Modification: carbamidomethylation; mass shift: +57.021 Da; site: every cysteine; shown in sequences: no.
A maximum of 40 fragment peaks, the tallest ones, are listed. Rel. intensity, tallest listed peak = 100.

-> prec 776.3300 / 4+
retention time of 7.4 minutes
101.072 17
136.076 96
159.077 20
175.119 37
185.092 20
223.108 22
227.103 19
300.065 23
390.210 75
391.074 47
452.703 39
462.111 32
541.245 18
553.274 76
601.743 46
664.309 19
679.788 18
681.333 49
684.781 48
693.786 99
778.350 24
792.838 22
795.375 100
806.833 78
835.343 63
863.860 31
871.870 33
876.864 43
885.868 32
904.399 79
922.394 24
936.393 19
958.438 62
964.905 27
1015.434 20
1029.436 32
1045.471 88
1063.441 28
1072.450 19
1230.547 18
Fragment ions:
m/z 101.072: Imm-Q
m/z 136.076: Imm-Y
m/z 159.077: internal GT
m/z 175.119: y1
m/z 185.092: internal PS
m/z 227.103: internal EP
m/z 390.210: y3
m/z 553.274: y4
m/z 601.743: b10++
m/z 664.309: y5-NH3
m/z 681.333: y5
m/z 684.781: b12-H2O++
m/z 693.786: b12++
m/z 778.350: y6-NH3
m/z 795.375: y6
m/z 806.833: b14++
m/z 835.343: b15++
m/z 876.864: b16-H2O++
m/z 885.868: b16++
m/z 936.393: b17++
m/z 958.438: y7
m/z 964.905: b18++
m/z 1045.471: y8
m/z 1063.441: b20-H2O++
m/z 1072.450: b20++
m/z 1230.547: y10
Best hit: CDNCRRPGGEPSPEGTTGQSYNQYSQR as its M+1 isotope
ID confidence: weak, 55%
Not ruled out: CDNCRRPGGEPSPEGTTGQ(deam)SYNQYSQR [very weak, 35%]
Protein: Fibronectin (FN1, P02751)
Location: 2421-2447

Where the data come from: Source species: Homo sapiens. Conditions of this sample: material: peripheral blood mononuclear cell culture supernatant; treatment: untreated control; extract: secreted proteins; method: Q Exactive shotgun proteomics. Enzyme: trypsin. The peptide ions were fragmented by HCD.